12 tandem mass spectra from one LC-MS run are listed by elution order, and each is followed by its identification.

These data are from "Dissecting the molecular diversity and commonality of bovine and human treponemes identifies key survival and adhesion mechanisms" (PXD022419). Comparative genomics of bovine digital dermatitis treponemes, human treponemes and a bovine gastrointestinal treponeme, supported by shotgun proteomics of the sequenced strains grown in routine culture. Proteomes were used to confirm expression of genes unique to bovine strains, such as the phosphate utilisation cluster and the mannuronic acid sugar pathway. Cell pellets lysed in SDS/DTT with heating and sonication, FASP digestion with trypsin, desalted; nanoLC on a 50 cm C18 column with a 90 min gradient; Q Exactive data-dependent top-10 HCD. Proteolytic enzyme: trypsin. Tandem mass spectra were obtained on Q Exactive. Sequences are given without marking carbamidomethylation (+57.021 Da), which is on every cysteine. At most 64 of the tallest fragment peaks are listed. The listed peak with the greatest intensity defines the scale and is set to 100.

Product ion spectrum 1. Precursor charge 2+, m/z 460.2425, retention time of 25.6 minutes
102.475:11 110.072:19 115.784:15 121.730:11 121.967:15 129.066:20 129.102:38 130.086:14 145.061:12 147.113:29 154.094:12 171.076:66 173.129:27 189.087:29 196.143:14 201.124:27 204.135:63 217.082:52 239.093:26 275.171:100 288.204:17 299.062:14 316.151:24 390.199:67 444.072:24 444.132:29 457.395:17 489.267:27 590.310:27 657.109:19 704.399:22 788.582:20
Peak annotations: 147.113 (y1 +K), 204.135 (y2 +G), 275.171 (y3 +A), 390.199 (y4 +D), 489.267 (y5 +V), 590.310 (y6 +T), 217.082 (b2 +TD), 129.102 (y1-H2O), 130.086 (y1-NH3), 189.087 (a2), 129.066 (int(AG)), 173.129 (int(TV-CO)), 201.124 (int(TV)), 316.151 (int(TVD))
First choice: TDITVDAGK [firm]

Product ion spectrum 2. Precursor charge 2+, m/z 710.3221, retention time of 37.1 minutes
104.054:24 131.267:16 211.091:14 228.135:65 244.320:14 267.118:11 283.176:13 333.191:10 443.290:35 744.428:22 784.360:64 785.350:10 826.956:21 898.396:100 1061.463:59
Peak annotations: 333.191 (y3 +TGR), 784.360 (y7), 898.396 (y8 +N), 1061.463 (y9 +Y), 228.135 (b3 +GGL), 104.054 (immonium M)
First choice: GGLMYNSYNSTGR [good]

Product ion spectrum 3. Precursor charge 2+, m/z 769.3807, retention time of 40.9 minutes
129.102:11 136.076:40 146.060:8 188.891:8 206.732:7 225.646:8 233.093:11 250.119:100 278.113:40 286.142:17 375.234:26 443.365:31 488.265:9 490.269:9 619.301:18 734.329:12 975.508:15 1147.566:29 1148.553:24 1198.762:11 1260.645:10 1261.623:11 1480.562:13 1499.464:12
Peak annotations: 375.234 (y3 +LSR), 490.269 (y4 +D), 619.301 (y5 +E), 734.329 (y6 +D), 975.508 (y8 +IK), 488.265 (y8^2), 1147.566 (y10 +GD), 1260.645 (y11 +I), 278.113 (b2 +NY), 250.119 (a2), 286.142 (int(IGD)), 136.076 (immonium Y)
First choice: NYIGDIKDEDLSR [firm]

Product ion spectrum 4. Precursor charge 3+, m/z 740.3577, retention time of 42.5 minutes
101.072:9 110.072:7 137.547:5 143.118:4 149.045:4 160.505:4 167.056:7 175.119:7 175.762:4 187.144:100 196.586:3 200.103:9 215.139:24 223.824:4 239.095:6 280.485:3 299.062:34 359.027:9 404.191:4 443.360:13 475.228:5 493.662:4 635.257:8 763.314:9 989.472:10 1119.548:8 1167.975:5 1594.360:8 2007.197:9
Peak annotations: 175.119 (y1 +R), 404.191 (y4 +GGD), 475.228 (y5 +A), 635.257 (y6 +C), 763.314 (y7 +Q), 989.472 (y9 +LI), 215.139 (b2 +TL), 187.144 (a2), 200.103 (int(AQ)), 101.072 (immonium Q), 110.072 (immonium H)
First choice: TLAQYTGTGHAELIQCAGGDR [good]

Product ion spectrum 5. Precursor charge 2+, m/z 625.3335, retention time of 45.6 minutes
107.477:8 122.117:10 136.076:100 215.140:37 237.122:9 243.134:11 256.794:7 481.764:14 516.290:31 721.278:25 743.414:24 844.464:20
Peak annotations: 516.290 (y4), 743.414 (y6 +NI), 844.464 (y7 +T), 243.134 (b2 +EL), 215.140 (a2), 136.076 (immonium Y)
First choice: ELYTNIINNR [good]

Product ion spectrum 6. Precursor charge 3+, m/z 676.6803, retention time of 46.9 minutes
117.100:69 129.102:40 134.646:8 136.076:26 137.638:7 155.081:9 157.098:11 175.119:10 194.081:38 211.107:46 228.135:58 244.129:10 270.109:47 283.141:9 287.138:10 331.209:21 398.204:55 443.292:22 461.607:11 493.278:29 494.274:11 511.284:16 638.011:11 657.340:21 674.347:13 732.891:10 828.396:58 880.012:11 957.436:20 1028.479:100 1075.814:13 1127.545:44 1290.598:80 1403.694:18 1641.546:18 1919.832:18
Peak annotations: 175.119 (y1 +R), 331.209 (y3 +GV), 494.274 (y4 +Y), 657.340 (y5 +Y), 828.396 (y7 +GN), 957.436 (y8 +E), 1028.479 (y9 +A), 1127.545 (y10 +V), 1290.598 (y11 +Y), 1403.694 (y12 +L), 228.135 (b2 +VQ), 211.107 (b2-NH3), 129.102 (int(GV-CO)), 155.081 (int(PG)), 157.098 (int(GV)), 244.129 (int(DK)), 270.109 (int(PGD)), 283.141 (int(QPG)), 398.204 (int(PGDK)), 511.284 (int(PGDKL)), 674.347 (int(PGDKLY)), 136.076 (immonium Y)
First choice: VQPGDKLYVAEGNYYGVR [firm]

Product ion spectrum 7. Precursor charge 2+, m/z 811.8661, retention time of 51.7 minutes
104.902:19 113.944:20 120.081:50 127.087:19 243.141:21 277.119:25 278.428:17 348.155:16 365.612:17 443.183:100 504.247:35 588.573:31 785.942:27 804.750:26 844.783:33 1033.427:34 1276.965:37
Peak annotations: 504.247 (y4), 1033.427 (y9), 277.119 (b2 +FE), 348.155 (b3 +A), 120.081 (immonium F)
First choice: FEAELADIDDAEER [good]

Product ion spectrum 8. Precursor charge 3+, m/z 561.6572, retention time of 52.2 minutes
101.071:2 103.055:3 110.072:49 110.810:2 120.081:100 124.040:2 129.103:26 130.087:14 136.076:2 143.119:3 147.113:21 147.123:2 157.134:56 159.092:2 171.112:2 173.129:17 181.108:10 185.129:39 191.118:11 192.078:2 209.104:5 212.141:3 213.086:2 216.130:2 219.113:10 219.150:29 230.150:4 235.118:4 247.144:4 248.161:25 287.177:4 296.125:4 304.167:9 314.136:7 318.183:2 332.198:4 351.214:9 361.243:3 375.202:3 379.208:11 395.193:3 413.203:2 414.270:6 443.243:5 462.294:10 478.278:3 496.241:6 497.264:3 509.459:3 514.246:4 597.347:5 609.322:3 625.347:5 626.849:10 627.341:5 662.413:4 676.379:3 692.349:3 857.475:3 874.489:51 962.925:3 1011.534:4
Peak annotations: 147.113 (y1 +K), 248.161 (y2 +T), 361.243 (y3 +L), 462.294 (y4 +T), 662.413 (y6 +TV), 874.489 (y8 +PD), 626.849 (y12^2), 676.379 (y13^2 +V), 185.129 (b2 +IA), 332.198 (b3 +F), 129.103 (y1-H2O), 130.087 (y1-NH3), 230.150 (y2-H2O), 157.134 (a2), 143.119 (int(GL-CO)), 171.112 (int(GL)), 181.108 (int(AH-CO)), 191.118 (int(AF-CO)), 209.104 (int(AH)), 213.086 (int(PD)), 219.113 (int(AF)), 219.150 (int(FV-CO)), 235.118 (int(HP)), 247.144 (int(FV)), 296.125 (int(PDT-H2O)), 304.167 (int(FVG)), 314.136 (int(PDT)), 318.183 (int(AFV)), 375.202 (int(AFVG)), 379.208 (int(GLAH)), 413.203 (int(PDTV)), 110.072 (immonium H), 120.081 (immonium F)
First choice: IAFVGLAHPDTVTLTK [firm]

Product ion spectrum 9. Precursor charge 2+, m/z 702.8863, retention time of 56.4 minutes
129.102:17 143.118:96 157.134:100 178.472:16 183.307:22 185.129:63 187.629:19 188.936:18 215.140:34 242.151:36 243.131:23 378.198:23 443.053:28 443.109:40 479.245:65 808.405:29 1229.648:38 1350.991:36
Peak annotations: 378.198 (y4), 479.245 (y5 +T), 808.405 (y8 +ESL), 185.129 (b2 +AL), 242.151 (b3 +G), 129.102 (y1-H2O), 157.134 (a2), 215.140 (int(LT))
First choice: ALGIEIESLTGSSK [good]

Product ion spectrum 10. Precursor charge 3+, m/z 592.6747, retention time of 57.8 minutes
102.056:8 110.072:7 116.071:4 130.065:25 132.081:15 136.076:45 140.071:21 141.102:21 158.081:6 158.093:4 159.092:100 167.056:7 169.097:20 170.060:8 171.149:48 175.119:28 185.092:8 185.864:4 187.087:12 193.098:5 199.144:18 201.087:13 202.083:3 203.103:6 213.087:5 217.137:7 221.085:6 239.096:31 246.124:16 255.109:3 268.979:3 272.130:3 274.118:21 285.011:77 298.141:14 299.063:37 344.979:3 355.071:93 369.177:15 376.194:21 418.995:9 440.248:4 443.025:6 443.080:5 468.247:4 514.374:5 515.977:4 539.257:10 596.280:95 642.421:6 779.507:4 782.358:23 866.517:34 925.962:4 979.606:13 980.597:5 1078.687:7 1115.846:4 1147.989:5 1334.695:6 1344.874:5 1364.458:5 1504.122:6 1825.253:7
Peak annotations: 175.119 (y1 +R), 514.374 (y4 +LLL), 642.421 (y5 +Q), 866.517 (y7 +SH), 979.606 (y8 +I), 1078.687 (y9 +V), 515.977 (y14^3), 158.093 (y1-NH3), 213.087 (b2-H2O), 102.056 (a1), 203.103 (a2), 110.072 (immonium H)
First choice: ETPAEAVVISHQLLLR [good]
Likely also present: VVSWYDNEWGYSNR/3 at m/z 592.27, with 199.144 (b2), 376.194 (y3), 539.257 (y4), 596.280 (y5), 782.358 (y6)

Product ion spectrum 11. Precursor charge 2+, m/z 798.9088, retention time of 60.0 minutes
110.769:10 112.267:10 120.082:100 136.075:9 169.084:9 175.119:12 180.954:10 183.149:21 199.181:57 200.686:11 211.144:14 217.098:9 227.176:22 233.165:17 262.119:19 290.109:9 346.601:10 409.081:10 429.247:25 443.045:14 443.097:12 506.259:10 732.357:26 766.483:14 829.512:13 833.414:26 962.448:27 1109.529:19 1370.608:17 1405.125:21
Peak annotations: 175.119 (y1 +R), 732.357 (y6), 833.414 (y7 +T), 962.448 (y8 +E), 1109.529 (y9 +F), 1370.608 (y11 +FN), 227.176 (b2 +IL), 199.181 (a2), 262.119 (int(FN)), 120.082 (immonium F)
First choice: ILFNFETDNSQLR [firm]

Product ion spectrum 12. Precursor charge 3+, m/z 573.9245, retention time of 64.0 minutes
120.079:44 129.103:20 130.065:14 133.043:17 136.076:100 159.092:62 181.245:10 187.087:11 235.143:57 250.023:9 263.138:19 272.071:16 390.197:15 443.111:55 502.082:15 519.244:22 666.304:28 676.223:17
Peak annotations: 390.197 (y3 +NEK), 519.244 (y4 +E), 666.304 (y5 +F), 263.138 (b2 +YV), 129.103 (y1-H2O), 187.087 (y3-NH3^2), 235.143 (a2), 120.079 (immonium F), 133.043 (immonium C(cam)), 136.076 (immonium Y), 159.092 (immonium W)
First choice: YVMSWQCVFENEK [good]